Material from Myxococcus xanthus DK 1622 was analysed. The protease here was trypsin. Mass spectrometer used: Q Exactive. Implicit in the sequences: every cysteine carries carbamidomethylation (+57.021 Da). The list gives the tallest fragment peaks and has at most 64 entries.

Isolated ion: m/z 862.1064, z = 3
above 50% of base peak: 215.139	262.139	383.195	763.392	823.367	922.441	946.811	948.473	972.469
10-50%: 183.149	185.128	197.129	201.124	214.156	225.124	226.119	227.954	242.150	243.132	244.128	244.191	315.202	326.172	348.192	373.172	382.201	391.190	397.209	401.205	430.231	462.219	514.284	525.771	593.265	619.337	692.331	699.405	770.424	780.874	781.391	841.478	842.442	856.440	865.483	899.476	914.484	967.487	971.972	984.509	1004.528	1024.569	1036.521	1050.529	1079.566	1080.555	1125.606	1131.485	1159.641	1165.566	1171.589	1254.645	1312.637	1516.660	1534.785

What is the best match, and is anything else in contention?
EITGLKPAVDTFFDKVMVMAEDK
Confidence: 0.99

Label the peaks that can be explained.
y2 262.14, y4 462.22, y5 593.27, y6 692.33, y7 823.37, y8 922.44, y9 1050.53, y9++ 525.77, y10 1165.57, y11 1312.64, y13++ 780.87, y17++ 971.97, y21++ 1171.59, b2 243.13, b4 401.21, b5 514.28, b10 1024.57, b11 1125.61, b14 1534.79, y2-H2O 244.13, y3-H2O 373.17, b2-H2O 225.12, b3-H2O 326.17, b4-H2O 383.20, a2 215.14, prec-NH3+++ 856.44, y17++ isotope 972.47

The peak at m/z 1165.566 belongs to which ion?
You are looking at y10 at m/z 1165.566, which corresponds to the last 10 residues (DKVMVMAEDK), charge 1+.